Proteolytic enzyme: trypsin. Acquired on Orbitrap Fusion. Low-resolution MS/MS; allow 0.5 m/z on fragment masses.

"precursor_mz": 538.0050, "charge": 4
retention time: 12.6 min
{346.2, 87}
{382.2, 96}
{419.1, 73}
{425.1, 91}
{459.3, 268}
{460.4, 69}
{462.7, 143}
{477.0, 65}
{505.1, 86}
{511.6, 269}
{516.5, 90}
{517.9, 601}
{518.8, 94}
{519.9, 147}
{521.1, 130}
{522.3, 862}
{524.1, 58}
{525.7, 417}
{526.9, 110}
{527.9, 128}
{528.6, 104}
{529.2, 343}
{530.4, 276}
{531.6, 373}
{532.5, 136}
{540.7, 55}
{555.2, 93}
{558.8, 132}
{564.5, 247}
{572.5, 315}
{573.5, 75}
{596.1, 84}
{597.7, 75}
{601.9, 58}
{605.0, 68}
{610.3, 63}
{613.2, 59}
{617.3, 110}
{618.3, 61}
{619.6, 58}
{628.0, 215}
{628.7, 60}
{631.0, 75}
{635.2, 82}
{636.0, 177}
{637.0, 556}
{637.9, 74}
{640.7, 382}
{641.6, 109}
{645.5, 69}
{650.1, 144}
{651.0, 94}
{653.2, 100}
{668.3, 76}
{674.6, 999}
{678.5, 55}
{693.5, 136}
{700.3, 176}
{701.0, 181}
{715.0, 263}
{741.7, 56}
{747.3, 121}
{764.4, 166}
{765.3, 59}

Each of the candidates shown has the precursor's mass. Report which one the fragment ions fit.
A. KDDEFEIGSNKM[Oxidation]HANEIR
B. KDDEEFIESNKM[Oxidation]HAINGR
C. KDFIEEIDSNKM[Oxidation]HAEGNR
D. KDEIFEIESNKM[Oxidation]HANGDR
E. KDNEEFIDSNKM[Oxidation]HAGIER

Choose B, KDDEEFIESNKM[Oxidation]HAINGR.

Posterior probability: 0.99
Ion assignments: y3 = 346.2; y4 = 459.3; y9++ = 529.2; y10++ = 572.5; y11++ = 637.0; y12++ = 693.5; y17+++ = 674.6; b5 = 617.3; b6 = 764.4; b6-NH3 = 747.3; y4 isotope = 460.4; b6 isotope = 765.3